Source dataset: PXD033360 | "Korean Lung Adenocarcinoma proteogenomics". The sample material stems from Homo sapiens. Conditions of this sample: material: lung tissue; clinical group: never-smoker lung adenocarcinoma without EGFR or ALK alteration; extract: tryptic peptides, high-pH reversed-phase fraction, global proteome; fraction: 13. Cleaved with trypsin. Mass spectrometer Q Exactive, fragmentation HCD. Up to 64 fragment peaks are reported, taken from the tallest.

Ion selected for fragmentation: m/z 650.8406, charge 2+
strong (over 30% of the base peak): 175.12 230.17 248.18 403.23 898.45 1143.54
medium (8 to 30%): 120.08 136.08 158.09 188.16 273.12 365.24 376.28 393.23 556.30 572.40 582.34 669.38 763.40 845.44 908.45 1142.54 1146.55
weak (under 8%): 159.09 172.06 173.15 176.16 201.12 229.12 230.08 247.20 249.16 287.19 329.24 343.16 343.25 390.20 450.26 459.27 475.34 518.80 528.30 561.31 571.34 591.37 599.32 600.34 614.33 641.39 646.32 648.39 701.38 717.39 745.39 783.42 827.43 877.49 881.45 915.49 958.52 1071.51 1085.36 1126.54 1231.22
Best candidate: [TMT6plex]-YYLNDLDR (almost certain)
Precursor error: +0.3 ppm | Precursor neutral mass: 1299.667 Da | Order not fixed by the main ion series: L6-D7
Assigned peaks:
136.08: imm(Y)
158.09: y1-NH3
175.12: y1
201.12: int DL-CO
229.12: int DL
230.08: int ND
230.17: tag ion
273.12: y2-NH3
343.16: int LND
365.24: a1
393.23: b1
403.23: y3
528.30: a2
556.30: b2
641.39: a3
669.38: b3
745.39: y6
783.42: b4
898.45: b5
908.45: y7